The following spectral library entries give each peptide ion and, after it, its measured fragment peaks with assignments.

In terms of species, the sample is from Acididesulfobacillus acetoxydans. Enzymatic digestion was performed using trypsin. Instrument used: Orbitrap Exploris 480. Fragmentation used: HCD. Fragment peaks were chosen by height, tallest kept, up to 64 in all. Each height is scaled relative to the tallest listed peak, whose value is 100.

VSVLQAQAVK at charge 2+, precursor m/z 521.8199
101.072 [53] "Imm-Q"
102.056 [12]
110.072 [51]
115.088 [13]
129.067 [14]
129.103 [52] "y1-H2O"
130.087 [12] "y1-NH3"
136.077 [12]
141.067 [19]
143.083 [11]
147.114 [25] "y1"
158.093 [86]
159.093 [31]
159.113 [28] "a2"
169.098 [9] "b2-H2O"
175.120 [12]
185.166 [21]
186.089 [89]
187.109 [39] "b2"
198.089 [9]
200.105 [10]
204.136 [25]
213.162 [11]
227.104 [16]
229.131 [10]
235.121 [26]
240.100 [16]
242.153 [10]
249.100 [9]
257.126 [50]
261.158 [12]
267.111 [14]
268.167 [30] "b3-H2O"
314.187 [10]
315.169 [13]
317.221 [13] "y3"
318.179 [29]
326.172 [12]
328.165 [11]
332.197 [16]
395.172 [10]
431.265 [36]
445.284 [9] "y4"
502.302 [21]
513.291 [10]
516.318 [30] "y5"
545.306 [30]
627.351 [14] "y6-NH3"
629.285 [13]
644.378 [54] "y6"
658.388 [19]
675.396 [9]
688.383 [18]
698.386 [11]
715.414 [88]
757.462 [90] "y7"
786.452 [99]
831.451 [9]
856.528 [38] "y8"
857.491 [100]
938.505 [25]
941.470 [10]
943.566 [41] "y9"
1013.550 [14]
P(correct): 99%